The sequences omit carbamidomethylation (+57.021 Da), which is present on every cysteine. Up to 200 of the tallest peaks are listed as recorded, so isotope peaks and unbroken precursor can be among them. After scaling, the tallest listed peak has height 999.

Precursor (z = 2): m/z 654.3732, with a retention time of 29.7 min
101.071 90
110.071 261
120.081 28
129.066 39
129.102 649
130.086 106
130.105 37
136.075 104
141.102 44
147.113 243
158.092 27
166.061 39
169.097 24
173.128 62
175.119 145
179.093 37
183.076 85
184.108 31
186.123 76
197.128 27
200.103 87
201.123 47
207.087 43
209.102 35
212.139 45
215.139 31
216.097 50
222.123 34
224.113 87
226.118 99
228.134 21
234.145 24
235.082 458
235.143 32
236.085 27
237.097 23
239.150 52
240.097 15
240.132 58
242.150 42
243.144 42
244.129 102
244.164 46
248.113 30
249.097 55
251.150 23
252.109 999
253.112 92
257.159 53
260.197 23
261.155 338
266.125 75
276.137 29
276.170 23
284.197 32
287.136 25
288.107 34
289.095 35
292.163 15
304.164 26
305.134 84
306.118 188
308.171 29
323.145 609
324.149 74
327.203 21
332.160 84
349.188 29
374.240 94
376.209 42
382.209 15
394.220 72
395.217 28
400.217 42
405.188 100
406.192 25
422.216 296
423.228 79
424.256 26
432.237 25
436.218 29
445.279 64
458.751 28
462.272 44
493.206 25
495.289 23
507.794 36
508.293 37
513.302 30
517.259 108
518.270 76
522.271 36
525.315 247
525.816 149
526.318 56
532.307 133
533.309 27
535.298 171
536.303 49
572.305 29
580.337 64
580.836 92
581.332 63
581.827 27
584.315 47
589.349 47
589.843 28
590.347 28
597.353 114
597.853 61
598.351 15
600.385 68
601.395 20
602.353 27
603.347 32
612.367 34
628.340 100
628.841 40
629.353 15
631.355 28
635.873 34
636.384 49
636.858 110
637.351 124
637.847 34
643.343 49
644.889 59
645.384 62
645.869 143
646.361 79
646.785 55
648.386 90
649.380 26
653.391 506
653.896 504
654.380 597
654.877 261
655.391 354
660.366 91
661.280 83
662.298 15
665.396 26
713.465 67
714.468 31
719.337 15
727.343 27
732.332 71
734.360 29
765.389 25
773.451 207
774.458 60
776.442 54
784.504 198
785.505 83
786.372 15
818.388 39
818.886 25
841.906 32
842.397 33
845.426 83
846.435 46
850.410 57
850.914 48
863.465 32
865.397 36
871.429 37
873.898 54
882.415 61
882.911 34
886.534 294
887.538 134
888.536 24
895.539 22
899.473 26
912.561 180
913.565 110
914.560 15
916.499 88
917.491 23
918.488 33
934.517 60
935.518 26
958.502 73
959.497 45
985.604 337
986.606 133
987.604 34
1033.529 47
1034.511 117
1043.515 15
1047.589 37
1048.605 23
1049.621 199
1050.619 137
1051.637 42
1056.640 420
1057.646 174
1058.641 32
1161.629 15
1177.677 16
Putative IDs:
1. NHAVIIQSAINK [secure, 99%]
Elemental formula: C57H98N18O17 | Theoretical neutral mass: 1306.7357 Da | Bonds covered: 11 of 11 | Source protein: Isopropylmalate dehydrogenase-like domain-containing protein (100115918, A0A7M7G1W7)
Peak labels:
| m/z | ion |
|---|---|
| 101.071 | Q immonium |
| 110.071 | H immonium |
| 129.102 | y1-H2O+ |
| 130.086 | y1-NH3+ |
| 130.105 | y1-H2O+ 13C |
| 147.113 | y1+ |
| 209.102 | HA internal |
| 216.097 | QS internal |
| 224.113 | a2+ |
| 228.134 | IN internal |
| 235.082 | b2-NH3+ |
| 236.085 | b2-NH3+ 13C |
| 242.150 | IQ internal |
| 243.144 | y2-H2O+ |
| 244.129 | y2-NH3+ |
| 252.109 | b2+ |
| 253.112 | b2+ 13C |
| 261.155 | y2+ |
| 284.197 | AVI internal |
| 287.136 | QSA internal |
| 305.134 | b3-H2O+ |
| 306.118 | b3-NH3+ |
| 308.171 | HAV internal |
| 323.145 | b3+ |
| 324.149 | b3+ 13C |
| 374.240 | y3+ |
| 400.217 | IQSA internal |
| 405.188 | b4-NH3+ |
| 406.192 | b4-NH3+ 13C |
| 422.216 | b4+ |
| 432.237 | b8++ |
| 445.279 | y4+ |
| 458.751 | b9-H2O++ |
| 518.270 | b5-NH3+ |
| 532.307 | y5+ |
| 533.309 | y5+ 13C |
| 535.298 | b5+ |
| 536.303 | b5+ 13C |
| 597.353 | y11++ |
| 597.853 | y11++ 13C |
| 598.351 | y11++ 13C2 |
| 631.355 | b6-NH3+ |
| 643.343 | y6-NH3+ |
| 648.386 | b6+ |
| 660.366 | y6+ |
| 773.451 | y7+ |
| 774.458 | y7+ 13C |
| 776.442 | b7+ |
| 863.465 | b8+ |
| 886.534 | y8+ |
| 887.538 | y8+ 13C |
| 888.536 | y8+ 13C2 |
| 916.499 | b9-H2O+ |
| 934.517 | b9+ |
| 935.518 | b9+ 13C |
| 985.604 | y9+ |
| 986.606 | y9+ 13C |
| 987.604 | y9+ 13C2 |
| 1047.589 | b10+ |
| 1056.640 | y10+ |
| 1057.646 | y10+ 13C |
| 1058.641 | y10+ 13C2 |
| 1161.629 | b11+ |
Likely co-fragmented peptide: KQHQALAQLLR, 2+, precursor 653.39. Ions: y1+ 175.119, b2+ 257.159, b3+ 394.220, y5+ 600.385, y6+ 713.465, y7+ 784.504, y8+ 912.561, y9+ 1049.621, y10+ 1177.677

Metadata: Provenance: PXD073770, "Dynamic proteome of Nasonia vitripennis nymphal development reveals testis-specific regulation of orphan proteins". Organism: Nasonia vitripennis. Proteolysis was carried out with trypsin. The mass spectrometer used for acquisition was Q Exactive HF.